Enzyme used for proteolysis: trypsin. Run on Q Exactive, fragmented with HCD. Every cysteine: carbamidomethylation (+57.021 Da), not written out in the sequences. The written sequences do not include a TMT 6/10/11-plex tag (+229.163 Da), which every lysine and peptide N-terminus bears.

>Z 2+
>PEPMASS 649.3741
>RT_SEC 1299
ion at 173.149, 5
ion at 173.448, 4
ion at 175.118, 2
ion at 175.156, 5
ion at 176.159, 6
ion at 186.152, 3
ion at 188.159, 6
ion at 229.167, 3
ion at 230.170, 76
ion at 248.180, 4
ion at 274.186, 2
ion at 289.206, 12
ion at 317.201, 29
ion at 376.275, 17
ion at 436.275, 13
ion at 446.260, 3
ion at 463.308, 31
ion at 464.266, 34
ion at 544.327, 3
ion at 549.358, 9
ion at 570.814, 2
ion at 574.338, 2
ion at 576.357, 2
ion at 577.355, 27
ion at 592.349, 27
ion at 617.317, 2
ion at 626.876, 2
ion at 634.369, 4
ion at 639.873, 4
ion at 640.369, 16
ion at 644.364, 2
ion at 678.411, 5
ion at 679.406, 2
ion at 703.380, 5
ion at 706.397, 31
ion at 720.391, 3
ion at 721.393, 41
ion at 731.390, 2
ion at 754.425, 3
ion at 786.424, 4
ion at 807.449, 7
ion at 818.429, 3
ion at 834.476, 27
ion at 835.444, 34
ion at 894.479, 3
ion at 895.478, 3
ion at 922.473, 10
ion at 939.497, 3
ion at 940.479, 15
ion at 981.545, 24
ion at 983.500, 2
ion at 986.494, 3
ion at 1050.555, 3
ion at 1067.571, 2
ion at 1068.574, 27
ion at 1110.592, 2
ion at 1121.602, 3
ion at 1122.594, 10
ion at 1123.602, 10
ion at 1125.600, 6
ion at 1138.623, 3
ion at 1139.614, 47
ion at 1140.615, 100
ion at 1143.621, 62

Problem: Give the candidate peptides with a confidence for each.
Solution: SFIEESK, 99%

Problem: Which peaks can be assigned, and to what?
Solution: whole tag (230.170); a1+ (289.206); b1+ (317.201); y1+ (376.275); a2+ (436.275); b2-H2O+ (446.260); y2+ (463.308); b2+ (464.266); a3+ (549.358); y3-H2O+ (574.338); b3+ (577.355); y3+ (592.349); prec-H2O++ (640.369); y4-H2O+ (703.380); b4+ (706.397); y4+ (721.393); a5+ (807.449); y5+ (834.476); b5+ (835.444); a6+ (894.479); a6+ 13C (895.478); b6+ (922.473); y6+ (981.545)

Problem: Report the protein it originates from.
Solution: Protein BTR1 (BTR1, Q9LZ82), residues 145 to 151 (shared; other genes: 2).

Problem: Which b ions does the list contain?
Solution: b1, b2, b3, b4, b5 and b6.

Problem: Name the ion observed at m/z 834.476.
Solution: At m/z 834.476: y5+, corresponding to the last 5 residues (IEESK), charge 1+.

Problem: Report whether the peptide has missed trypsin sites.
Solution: None were missed.